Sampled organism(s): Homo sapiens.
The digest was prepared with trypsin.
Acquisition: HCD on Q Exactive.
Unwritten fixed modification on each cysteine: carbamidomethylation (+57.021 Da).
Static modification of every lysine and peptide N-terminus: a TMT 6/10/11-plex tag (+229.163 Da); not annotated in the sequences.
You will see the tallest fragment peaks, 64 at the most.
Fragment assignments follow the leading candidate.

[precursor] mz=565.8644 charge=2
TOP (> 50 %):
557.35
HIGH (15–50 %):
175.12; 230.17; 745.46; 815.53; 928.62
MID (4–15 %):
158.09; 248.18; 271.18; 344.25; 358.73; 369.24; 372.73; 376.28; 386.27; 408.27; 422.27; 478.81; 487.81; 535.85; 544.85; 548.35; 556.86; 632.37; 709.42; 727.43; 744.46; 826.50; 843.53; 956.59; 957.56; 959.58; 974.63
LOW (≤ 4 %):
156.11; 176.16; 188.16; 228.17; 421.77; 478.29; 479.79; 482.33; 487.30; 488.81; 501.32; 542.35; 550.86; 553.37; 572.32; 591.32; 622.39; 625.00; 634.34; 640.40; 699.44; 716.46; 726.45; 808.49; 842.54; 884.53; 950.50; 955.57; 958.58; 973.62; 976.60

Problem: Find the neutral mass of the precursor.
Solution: Multiplying (m/z − 1.00728) by 2 gives a neutral mass of 1129.714 Da.

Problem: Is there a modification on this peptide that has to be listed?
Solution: No reportable modification.

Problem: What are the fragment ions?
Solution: 175.12 [y1 +R]; 632.37 [y6]; 745.46 [y7 +L]; 386.27 [b1 +R]; 744.46 [b5]; 372.73 [b5(2+)]; 843.53 [b6 +V]; 422.27 [b6(2+)]; 478.81 [b7(2+) +L]; 158.09 [y1-NH3]; 271.18 [y2-NH3]; 482.33 [b2-NH3]; 553.37 [b3-NH3]; 640.40 [b4-NH3]; 726.45 [b5-H2O]; 727.43 [b5-NH3]; 826.50 [b6-NH3]; 716.46 [a5]; 815.53 [a6]; 556.86 [precursor-H2O(2+)]; 557.35 [precursor-NH3(2+)]; 230.17 [intact tag]

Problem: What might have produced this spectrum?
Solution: {"RLASSVLR": "95%"}